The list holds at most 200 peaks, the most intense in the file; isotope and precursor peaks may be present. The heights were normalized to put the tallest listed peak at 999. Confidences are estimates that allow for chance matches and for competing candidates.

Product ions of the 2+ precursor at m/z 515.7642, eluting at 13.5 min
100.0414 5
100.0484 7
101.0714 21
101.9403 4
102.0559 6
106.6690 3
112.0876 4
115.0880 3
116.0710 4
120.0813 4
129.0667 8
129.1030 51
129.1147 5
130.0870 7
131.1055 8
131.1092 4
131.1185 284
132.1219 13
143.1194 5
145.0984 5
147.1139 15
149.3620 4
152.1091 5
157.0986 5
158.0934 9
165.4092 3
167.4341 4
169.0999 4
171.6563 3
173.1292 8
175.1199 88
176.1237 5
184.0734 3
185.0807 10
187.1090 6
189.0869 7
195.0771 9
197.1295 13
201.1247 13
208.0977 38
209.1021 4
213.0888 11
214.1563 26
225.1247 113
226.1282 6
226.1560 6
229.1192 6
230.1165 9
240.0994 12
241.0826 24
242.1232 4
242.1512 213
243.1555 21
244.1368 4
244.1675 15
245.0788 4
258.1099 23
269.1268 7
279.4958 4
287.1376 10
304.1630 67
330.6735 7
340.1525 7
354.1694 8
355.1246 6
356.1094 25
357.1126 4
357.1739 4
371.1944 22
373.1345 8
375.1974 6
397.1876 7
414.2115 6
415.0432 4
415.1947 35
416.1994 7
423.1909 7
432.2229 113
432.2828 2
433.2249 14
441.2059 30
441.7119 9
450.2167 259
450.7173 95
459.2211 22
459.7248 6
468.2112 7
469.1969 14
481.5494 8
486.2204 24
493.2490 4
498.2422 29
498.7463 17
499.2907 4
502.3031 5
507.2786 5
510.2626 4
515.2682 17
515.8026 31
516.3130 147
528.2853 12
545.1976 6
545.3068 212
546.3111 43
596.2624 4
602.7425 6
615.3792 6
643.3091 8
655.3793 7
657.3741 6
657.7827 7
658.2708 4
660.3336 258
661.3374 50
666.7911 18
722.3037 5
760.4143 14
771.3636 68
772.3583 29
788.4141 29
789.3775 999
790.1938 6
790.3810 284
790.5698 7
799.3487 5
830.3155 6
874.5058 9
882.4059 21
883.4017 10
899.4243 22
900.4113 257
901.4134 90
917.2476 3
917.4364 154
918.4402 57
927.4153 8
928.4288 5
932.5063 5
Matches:
1. LQEDLQER - very strong, 99%
Molecular formula: C42H71N13O17
Theoretical neutral mass: 1029.5091 Da
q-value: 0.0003
Source protein: Nucleoid-associated protein C3Y92_11670 (C3Y92_11670, A0A4V0YQX7)
Residues: 21-28
Neutral mass: 1029.514 Da
Order not shown by the fragments: none
Fragment ions: 789.3775: y6+; 790.3810: y6+ iso1; 450.2167: y7-H2O++; 660.3336: y5+; 900.4113: y7-NH3+; 242.1512: b2+; 545.3068: y4+; 917.4364: y7+; 225.1247: b2-NH3+; 432.2229: y3+; 450.7173: y7-H2O++ iso1; 901.4134: y7-NH3+ iso1; 175.1199: y1+; 771.3636: y6-H2O+; 304.1630: y2+; 918.4402: y7+ iso1; 661.3374: y5+ iso1; 546.3111: y4+ iso1; 415.1947: y3-NH3+; 214.1563: a2+; 486.2204: b4+; 258.1099: int QE; 459.2211: y7++; 899.4243: y7-H2O+; 371.1944: b3+; 101.0714: imm Q; 243.1555: b2+ iso1; 469.1969: b4-NH3+; 433.2249: y3+ iso1; 201.1247: int DL-CO; 528.2853: y4-NH3+; 240.0994: int QE-H2O; 287.1376: y2-NH3+; 158.0934: y1-NH3+; 230.1165: int QE-CO; 373.1345: int QED; 354.1694: b3-NH3+; 643.3091: y5-NH3+; 468.2112: b4-H2O+; 416.1994: y3-NH3+ iso1; 330.6735: y5++; 459.7248: y7++ iso1; 102.0559: imm E; 226.1282: b2-NH3+ iso1; 355.1246: int QED-H2O; 229.1192: int DL; 414.2115: y3-H2O+; 129.1147: imm R; 176.1237: y1+ iso1; 112.0876: imm R-NH3; 245.0788: int ED

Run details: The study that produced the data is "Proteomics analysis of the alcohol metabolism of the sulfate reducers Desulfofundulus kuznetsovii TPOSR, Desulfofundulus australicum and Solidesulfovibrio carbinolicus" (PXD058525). The sample: material: cells; genotype: wild type; treatment: electron donor: methanol; dose: 20 mM; medium: sulfate basal medium with cobalt and vitamin B12; time: mid-exponential phase. The protease used was trypsin. Instrument and fragmentation method: Orbitrap Exploris 480, HCD.